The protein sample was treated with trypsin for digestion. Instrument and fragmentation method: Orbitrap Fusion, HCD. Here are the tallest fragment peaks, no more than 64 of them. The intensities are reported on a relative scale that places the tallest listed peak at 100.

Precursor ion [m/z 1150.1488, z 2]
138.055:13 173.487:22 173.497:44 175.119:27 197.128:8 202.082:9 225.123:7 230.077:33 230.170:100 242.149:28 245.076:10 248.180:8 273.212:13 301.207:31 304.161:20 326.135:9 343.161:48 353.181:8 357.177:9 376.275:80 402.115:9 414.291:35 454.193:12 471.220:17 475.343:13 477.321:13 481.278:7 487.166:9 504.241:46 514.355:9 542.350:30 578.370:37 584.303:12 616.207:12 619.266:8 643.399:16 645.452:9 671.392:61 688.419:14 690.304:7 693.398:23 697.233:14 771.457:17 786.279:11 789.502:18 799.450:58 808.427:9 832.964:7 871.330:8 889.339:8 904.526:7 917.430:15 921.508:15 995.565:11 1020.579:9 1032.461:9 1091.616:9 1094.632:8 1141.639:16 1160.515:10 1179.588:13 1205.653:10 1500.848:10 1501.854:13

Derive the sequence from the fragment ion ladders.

The precursor ion at m/z 1150.1488 carries charge 2+, so its neutral mass is 2298.283 Da.

Beginning at water plus a proton (19.018), read the y ions from the C-terminus:
y1 376.275: +357.257 = K(+229.16)
y2 477.321: +101.046 = T
y3 578.370: +101.049 = T
y4 693.398: +115.028 = D
y5 808.427: +115.029 = D
y6 921.508: +113.081 = L/I
y7 1020.579: +99.071 = V
y8 1091.616: +71.037 = A
y9 1205.653: +114.037 = N
y? 1500.848: +295.195 = a gap of unknown composition
Step from the last y ion to MH+: 798.44 = a gap of unknown composition

Here is the b series, read from the N-terminus and starting from a proton (1.007):
b1 301.207: +300.200 = A with the terminal +229.16
b2 414.291: +113.084 = L/I
b3 542.350: +128.059 = Q
b4 671.392: +129.042 = E
b5 799.450: +128.058 = Q
b7 995.565: +196.115 = perhaps P + V (order unknown)
b8 1094.632: +99.067 = V

Partial sequence: (+229.16)-ALQEQ[196.115 Da]VNAVLDDTTK(+229.16). Read L as L or I.

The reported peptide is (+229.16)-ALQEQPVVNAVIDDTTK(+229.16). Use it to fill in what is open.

196.115 = PV (calculated 196.121)
The whole peptide comes to 2298.284 Da, against 2298.283 measured.

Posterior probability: 99%
Fragment ions: 230.17 tag ion, 376.28 y1, 671.39 b4, 799.45 b5, 578.37 y3, 414.29 b2, 301.21 b1, 542.35 b3, 693.40 y4, 771.46 a5, 643.40 a4, 1141.64 precursor-NH3++, 921.51 y6, 1501.85 y12 13C, 477.32 y2, 273.21 a1, 995.57 b7, 1500.85 y12, 1205.65 y9, 1020.58 y7, 1091.62 y8, 514.36 a3, 808.43 y5, 1094.63 b8, 481.28 PVVNA internal